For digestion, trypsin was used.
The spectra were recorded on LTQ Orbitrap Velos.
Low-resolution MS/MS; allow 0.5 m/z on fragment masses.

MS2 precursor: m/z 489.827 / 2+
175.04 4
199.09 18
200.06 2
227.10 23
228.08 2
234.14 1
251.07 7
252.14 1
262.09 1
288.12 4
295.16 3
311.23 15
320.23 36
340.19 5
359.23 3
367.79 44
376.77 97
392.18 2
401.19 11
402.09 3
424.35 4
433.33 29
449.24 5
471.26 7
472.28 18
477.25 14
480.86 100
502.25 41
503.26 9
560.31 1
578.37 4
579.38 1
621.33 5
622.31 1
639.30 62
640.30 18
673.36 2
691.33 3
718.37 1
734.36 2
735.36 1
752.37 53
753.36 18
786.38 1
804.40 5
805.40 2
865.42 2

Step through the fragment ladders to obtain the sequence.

Precursor at m/z 489.827 and 2+, hence neutral mass 977.639 Da.

Here is the y series, read from the C-terminus and starting from water plus a proton (19.018):
y1 175.04: +156.02 = R
y2 288.12: +113.08 = L/I
y3 401.19: +113.07 = L/I
y4 502.25: +101.06 = T
y5 639.30: +137.05 = H
y6 752.37: +113.07 = L/I
MH+ - last y ion: 226.28 = a mass that would fit E + P, or L/I + L/I

b series read N-terminus first; origin at a proton (1.007):
b2 227.10: +226.09 = a mass that would fit E + P, or L/I + L/I
b3 340.19: +113.09 = L/I
b4 477.25: +137.06 = H
b5 578.37: +101.12 = T
b6 691.33: +112.96 = L/I
b7 804.40: +113.07 = L/I
Difference between MH+ less water and the last b ion: 156.24 = R

Partial sequence: <gap 226.09>LHTLLR. Mass does not tell L from I, so L stands for either.

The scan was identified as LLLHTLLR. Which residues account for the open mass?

226.09 Da is LL, whose residues add up to 226.168.
The whole peptide comes to 977.639 Da, against 977.639 measured.

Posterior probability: 0.99
Fragment annotation:
y1: 175.04
a2: 199.09
b2: 227.10
y2: 288.12
y5-H2O^2: 311.23
y5^2: 320.23
b3: 340.19
y6-H2O^2: 367.79
y6^2: 376.77
y3: 401.19
y3 isotope: 402.09
y7-H2O^2: 424.35
y7^2: 433.33
a4: 449.24
b4: 477.25
precursor-H2O^2: 480.86
y4: 502.25
y4 isotope: 503.26
b5-H2O: 560.31
b5: 578.37
b5 isotope: 579.38
y5-H2O: 621.33
y5: 639.30
y5 isotope: 640.30
b6-H2O: 673.36
b6: 691.33
y6: 752.37
y6 isotope: 753.36
b7: 804.40
b7 isotope: 805.40